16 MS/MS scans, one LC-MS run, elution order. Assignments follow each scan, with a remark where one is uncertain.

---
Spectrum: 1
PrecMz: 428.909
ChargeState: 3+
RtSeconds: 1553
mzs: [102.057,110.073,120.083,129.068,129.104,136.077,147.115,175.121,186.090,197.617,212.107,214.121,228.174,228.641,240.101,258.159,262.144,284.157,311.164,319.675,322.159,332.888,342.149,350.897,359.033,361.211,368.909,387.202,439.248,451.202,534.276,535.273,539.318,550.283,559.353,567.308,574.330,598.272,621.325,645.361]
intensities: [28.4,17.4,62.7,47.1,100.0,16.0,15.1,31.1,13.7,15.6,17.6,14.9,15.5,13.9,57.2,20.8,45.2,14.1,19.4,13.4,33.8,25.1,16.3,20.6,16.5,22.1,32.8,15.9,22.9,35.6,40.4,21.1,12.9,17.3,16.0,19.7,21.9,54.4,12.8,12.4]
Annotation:
  110.073 imm(H)
  136.077 imm(Y)
  147.115 y1
  539.318 y4
  574.330 y10^2
Peptide: HPLTEAPTYKK [very weak, 25%]

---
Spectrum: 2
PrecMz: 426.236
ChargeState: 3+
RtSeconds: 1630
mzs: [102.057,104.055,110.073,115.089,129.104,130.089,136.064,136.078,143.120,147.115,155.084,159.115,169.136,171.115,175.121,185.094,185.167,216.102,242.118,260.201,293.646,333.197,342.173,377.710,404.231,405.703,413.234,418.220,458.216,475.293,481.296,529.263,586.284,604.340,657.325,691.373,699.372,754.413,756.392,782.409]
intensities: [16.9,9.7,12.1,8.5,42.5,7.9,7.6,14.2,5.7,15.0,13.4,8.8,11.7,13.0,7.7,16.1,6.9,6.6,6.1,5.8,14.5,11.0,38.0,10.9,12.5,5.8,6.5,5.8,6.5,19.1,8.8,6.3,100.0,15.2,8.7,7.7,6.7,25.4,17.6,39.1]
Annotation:
  102.057 imm(E)
  129.104 y1-H2O
  130.089 y1-NH3
  147.115 y1
  260.201 y2
  475.293 y4
  604.340 y5
  691.373 y6
Peptide: TKINESETNLK [strong, 90%]

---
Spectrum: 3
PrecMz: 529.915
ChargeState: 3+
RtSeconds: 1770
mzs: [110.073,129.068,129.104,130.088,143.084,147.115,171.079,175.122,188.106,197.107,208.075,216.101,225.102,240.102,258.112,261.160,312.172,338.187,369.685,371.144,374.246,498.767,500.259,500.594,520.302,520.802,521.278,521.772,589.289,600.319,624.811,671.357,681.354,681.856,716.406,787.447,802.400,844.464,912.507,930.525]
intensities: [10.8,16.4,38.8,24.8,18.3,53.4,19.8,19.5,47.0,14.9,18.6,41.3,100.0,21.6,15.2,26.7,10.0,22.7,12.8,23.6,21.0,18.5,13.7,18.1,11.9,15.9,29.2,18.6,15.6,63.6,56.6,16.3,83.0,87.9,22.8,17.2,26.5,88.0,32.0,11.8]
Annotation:
  110.073 imm(H)
  175.122 y1
  371.144 a3
Peptide: HM[Oxidation]NLESSPEDVSAR [weak, 60%]

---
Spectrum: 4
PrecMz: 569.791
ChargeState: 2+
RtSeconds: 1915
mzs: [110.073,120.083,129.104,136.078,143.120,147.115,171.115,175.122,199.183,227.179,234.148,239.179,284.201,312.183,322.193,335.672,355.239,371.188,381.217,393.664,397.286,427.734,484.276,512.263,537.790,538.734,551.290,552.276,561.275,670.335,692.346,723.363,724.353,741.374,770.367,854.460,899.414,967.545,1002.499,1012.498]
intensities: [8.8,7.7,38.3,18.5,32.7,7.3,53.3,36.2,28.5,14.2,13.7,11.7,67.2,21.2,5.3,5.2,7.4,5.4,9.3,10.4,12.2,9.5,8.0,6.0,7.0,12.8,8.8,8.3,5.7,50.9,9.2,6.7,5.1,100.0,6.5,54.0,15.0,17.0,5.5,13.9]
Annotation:
  120.083 imm(F)
  175.122 y1
  322.193 y2
  561.275 precursor-NH3^2
  670.335 b6-H2O
Peptide: KEM[Oxidation]SPVEFR [strong, 90%]

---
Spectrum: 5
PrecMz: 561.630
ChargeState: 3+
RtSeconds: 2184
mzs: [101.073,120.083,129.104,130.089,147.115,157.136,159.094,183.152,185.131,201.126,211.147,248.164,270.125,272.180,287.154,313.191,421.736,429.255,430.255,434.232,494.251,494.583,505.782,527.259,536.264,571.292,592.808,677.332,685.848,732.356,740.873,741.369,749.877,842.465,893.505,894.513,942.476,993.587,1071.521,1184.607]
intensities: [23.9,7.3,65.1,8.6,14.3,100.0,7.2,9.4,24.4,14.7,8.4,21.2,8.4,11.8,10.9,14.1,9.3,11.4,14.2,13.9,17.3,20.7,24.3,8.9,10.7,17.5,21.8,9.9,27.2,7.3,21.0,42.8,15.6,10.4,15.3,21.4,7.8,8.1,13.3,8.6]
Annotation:
  101.073 imm(Q)
  129.104 y1-H2O
  130.089 y1-NH3
  147.115 y1
  157.136 a2
  159.094 imm(W)
  185.131 b2
  248.164 y2
  313.191 b3
  434.232 y4
  527.259 y9-H2O^2
  536.264 y9^2
  571.292 y5
  592.808 y10^2
  677.332 y11-NH3^2
  685.848 y11^2
  740.873 y12-H2O^2
  741.369 y12-NH3^2
  749.877 y12^2
  942.476 y8
  1071.521 y9
  1184.607 y10
Peptide: AIQWLEENKHGETK [very strong, 99%]

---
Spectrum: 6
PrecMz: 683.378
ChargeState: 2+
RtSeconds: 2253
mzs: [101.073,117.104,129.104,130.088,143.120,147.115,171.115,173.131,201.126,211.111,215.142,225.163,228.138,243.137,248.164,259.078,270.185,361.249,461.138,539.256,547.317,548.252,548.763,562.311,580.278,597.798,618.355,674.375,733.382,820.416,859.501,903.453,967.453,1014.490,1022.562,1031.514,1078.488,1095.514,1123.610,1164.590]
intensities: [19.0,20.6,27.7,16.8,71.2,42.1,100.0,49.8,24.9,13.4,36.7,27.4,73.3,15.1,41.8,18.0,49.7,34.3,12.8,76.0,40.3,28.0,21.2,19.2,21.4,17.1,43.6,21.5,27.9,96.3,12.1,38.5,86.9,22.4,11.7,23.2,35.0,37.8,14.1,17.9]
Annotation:
  101.073 imm(Q)
  129.104 y1-H2O
  130.088 y1-NH3
  147.115 y1
  215.142 a2
  243.137 b2
  562.311 y9^2
  674.375 precursor-H2O^2
  859.501 y7
  1022.562 y8
  1123.610 y9
Peptide: ELTYEDKVLQK [strong, 90%]
Likely interfering peptide: GLVQM[Oxidation]SDAGELTK, 2+, precursor 682.85. Ions: b2 171.115, y2 248.164, b3 270.185, y3 361.249, y5 547.317, y6 618.355, y7 733.382, y8 820.416, y9 967.453, y10 1095.514

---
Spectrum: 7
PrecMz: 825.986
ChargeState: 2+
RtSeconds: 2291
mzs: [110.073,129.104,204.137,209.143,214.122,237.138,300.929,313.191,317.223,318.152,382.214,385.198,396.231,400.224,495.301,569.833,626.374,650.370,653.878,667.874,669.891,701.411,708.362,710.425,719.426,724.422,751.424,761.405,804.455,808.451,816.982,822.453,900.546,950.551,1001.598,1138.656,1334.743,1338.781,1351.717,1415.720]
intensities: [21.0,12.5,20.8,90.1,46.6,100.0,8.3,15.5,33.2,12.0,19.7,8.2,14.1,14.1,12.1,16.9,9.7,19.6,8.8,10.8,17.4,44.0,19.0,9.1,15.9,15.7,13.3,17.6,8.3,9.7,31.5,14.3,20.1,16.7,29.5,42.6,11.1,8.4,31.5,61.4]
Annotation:
  110.073 imm(H)
  129.104 y1-H2O
  204.137 y2
  214.122 b2
  313.191 b3
  317.223 y3
  382.214 b4-H2O
  385.198 internal PGMV
  400.224 b4
  495.301 b5-H2O
  569.833 y11^2
  626.374 y12^2
  650.370 b6
  667.874 b13^2
  669.891 y13^2
  701.411 y7
  710.425 y14-H2O^2
  719.426 y14^2
  724.422 b14^2
  751.424 b7
  816.982 precursor-H2O^2
  822.453 b8
  900.546 y9
  950.551 b9
  1001.598 y10
  1138.656 y11
  1334.743 b13
  1338.781 y13
Peptide: VNVSIHTAKPGMVIGK [very strong, 99%]

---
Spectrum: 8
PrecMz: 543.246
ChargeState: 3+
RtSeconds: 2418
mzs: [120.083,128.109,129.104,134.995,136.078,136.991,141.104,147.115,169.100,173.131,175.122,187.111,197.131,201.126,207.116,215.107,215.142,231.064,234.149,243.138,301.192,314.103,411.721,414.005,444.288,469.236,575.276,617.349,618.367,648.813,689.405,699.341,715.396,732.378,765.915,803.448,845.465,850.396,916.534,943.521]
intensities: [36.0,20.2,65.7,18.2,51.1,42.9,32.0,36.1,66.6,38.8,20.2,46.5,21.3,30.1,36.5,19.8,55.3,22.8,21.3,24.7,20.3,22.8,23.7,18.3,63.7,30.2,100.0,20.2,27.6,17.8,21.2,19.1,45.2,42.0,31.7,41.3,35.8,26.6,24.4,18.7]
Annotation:
  120.083 imm(F)
  136.078 imm(Y)
  175.122 y1
  231.064 b2
  243.138 y4-H2O^2
  314.103 b3-H2O
  411.721 y7^2
  469.236 y8^2
  575.276 y10^2
  648.813 y11^2
  699.341 y12^2
Peptide: DDTFPDDYVGDGRR [strong, 90%]

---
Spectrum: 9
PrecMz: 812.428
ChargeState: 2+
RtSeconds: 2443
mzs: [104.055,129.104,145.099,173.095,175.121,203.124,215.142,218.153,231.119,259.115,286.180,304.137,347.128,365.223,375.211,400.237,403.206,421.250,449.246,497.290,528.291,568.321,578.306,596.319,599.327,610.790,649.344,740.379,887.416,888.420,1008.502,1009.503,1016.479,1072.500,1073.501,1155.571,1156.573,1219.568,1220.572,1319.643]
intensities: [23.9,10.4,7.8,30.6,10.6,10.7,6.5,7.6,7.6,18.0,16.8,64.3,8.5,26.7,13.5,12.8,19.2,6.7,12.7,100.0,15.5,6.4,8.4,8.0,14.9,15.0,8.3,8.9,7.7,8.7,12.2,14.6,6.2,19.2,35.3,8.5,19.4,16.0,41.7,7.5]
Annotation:
  104.055 imm(M)
Peptide: NKLDM[Oxidation]LAMVQETSK [weak, 40%] / NKLDMLAM[Oxidation]VQETSK [very weak, 20%]
The fragments leave the site open.

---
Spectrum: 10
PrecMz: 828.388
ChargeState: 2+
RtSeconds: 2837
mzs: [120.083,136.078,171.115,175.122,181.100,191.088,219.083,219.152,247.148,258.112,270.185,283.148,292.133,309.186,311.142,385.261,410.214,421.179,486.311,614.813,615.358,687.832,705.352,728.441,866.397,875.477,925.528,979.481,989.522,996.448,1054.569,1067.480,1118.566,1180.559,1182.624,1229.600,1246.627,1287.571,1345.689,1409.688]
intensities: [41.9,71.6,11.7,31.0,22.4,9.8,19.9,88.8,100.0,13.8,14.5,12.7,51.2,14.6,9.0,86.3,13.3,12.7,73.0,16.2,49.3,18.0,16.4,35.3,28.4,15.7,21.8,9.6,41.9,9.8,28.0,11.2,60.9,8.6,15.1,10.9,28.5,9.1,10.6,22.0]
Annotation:
  175.122 y1
  191.088 a2
  219.083 b2
  866.397 y7
  979.481 y8
Peptide: SMVTEEIGM[Oxidation]NEMIR [weak, 50%] / SMVTEEIGMNEM[Oxidation]IR [weak, 40%]
The fragments leave the site open.

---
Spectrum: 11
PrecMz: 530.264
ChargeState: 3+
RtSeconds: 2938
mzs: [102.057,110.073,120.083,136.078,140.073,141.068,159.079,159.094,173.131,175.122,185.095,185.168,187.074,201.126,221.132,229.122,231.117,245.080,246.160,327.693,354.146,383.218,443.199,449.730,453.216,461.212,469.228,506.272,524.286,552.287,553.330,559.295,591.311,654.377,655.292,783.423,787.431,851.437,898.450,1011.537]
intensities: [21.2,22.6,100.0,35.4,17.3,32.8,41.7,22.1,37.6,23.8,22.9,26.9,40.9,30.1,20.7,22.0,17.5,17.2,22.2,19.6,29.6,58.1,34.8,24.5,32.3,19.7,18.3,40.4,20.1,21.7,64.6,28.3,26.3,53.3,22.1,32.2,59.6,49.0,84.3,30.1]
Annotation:
  102.057 imm(E)
  110.073 imm(H)
  120.083 imm(F)
  159.079 a2
  159.094 imm(W)
  175.122 y1
  187.074 b2
  354.146 internal TDH
  453.216 internal VTDH
  469.228 y3
  591.311 y4-CH4SO
  787.431 y6-CH4SO
  851.437 y6
Peptide: GEVTDHVPVWFM[Oxidation]R [strong, 90%]

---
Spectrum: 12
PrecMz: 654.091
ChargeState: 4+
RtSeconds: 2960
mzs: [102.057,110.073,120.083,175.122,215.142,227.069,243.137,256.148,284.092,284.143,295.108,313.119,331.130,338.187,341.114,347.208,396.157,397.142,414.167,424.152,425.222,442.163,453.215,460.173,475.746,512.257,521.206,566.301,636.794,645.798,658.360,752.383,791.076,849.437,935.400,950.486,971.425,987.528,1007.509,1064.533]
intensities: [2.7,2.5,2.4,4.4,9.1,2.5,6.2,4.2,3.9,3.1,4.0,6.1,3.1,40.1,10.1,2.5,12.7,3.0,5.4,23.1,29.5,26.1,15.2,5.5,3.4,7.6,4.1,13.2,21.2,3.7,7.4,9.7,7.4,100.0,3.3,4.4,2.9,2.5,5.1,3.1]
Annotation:
  102.057 imm(E)
  110.073 imm(H)
  120.083 imm(F)
  175.122 y1
  215.142 a2
  243.137 b2
  347.208 y3
  658.360 y6
  791.076 y20^3
  987.528 y9
Peptide: LETLFRPFNNEQHSEIPVDATR [weak, 60%]

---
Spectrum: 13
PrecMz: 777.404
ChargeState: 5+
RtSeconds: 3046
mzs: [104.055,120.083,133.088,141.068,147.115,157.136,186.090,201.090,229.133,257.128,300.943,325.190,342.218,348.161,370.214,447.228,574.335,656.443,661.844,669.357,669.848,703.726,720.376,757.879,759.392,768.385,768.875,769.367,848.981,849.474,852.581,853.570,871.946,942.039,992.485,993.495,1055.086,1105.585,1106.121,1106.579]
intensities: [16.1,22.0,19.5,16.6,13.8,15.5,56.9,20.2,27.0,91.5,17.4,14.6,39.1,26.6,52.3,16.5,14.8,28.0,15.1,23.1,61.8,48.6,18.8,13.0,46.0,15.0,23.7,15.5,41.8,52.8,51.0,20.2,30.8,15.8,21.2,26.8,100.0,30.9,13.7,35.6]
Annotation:
  104.055 imm(M)
  120.083 imm(F)
  147.115 y1
  186.090 b3
  229.133 a4
  257.128 b4
  342.218 a5
  370.214 b5
  447.228 internal IFAD
  656.443 y6
  703.726 y20^3
  942.039 y18^2
  1055.086 y20^2
Peptide: GGAAIIFADHGNSETMTTPEGEPHTAHTTVPVPVIVTK [weak, 60%]

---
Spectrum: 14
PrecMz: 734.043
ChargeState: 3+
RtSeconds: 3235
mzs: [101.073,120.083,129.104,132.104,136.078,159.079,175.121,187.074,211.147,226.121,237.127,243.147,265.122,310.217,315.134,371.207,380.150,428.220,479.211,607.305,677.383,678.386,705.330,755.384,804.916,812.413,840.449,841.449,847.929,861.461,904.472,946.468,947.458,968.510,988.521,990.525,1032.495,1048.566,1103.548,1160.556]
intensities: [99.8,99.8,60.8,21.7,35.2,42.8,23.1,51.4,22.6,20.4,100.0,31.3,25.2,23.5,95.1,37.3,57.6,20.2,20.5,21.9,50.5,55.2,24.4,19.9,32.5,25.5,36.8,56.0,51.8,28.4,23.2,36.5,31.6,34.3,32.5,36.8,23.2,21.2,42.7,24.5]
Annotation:
  120.083 imm(F)
  136.078 imm(Y)
  175.121 y1
  226.121 internal GAP
  237.127 a2
  265.122 b2
  380.150 b3
  755.384 y14^2
  804.916 y15^2
  861.461 y16^2
  968.510 y18^2
  1048.566 y9
Peptide: TYDVIVDFAGAPVKDSM[Oxidation]SLR [strong, 90%]

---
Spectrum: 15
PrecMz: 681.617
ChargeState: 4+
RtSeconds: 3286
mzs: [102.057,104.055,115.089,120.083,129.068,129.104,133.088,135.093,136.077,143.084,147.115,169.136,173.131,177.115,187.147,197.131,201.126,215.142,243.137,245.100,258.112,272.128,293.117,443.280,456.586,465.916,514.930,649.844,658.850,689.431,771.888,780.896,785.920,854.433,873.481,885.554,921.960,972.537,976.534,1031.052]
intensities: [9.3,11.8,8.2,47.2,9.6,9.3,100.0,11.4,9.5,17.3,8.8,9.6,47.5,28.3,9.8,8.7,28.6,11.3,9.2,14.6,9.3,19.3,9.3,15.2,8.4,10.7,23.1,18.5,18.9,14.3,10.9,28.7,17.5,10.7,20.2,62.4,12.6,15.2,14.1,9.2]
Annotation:
  104.055 imm(M)
  120.083 imm(F)
  129.068 b2
  129.104 y1-H2O
  147.115 y1
  201.126 y4-NH3^2
  443.280 y9^2
  649.844 b13-H2O^2
  658.850 b13^2
  689.431 y7
  771.888 b15-H2O^2
  780.896 b15^2
  854.433 b16^2
  885.554 y9
Peptide: AGIIHTPHGSFPTPM[Oxidation]FMPVGTLATVK [strong, 90%]

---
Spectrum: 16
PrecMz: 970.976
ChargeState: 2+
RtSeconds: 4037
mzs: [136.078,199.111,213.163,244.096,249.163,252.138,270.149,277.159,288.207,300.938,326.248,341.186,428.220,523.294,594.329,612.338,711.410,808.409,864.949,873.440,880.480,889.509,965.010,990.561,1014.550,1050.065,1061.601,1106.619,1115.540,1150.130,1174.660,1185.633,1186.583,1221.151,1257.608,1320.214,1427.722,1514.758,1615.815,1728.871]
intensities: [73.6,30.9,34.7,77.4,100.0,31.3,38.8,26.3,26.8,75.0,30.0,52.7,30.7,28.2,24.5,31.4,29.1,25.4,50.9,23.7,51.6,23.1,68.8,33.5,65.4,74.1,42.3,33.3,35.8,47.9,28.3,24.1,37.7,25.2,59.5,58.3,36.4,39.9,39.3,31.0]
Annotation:
  244.096 b2
Peptide: DQVGFGVLEAFM[Oxidation]HAFEK [weak, 60%]

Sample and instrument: Experimental condition: material: bacterial cells; medium: meat simulation medium; time: exponential growth phase. Cleaved with trypsin. Spectra were acquired by HCD fragmentation; the instrument was Q Exactive HF-X.